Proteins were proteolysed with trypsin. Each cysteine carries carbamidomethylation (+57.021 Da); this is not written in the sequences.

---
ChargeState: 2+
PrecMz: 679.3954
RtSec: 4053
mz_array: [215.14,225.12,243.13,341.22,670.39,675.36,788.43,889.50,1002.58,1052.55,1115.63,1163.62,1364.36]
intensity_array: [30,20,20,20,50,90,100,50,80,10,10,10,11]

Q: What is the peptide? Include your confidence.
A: ELILTLCNLIR
Confidence in the match: secure, 99%

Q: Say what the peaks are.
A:
675.36,y5
788.43,y6
889.50,y7
1002.58,y8
1115.63,y9
243.13,b2
225.12,b2-H2O
1052.55,b9-H2O
215.14,a2
670.39,prec-H2O^2
341.22,int NLI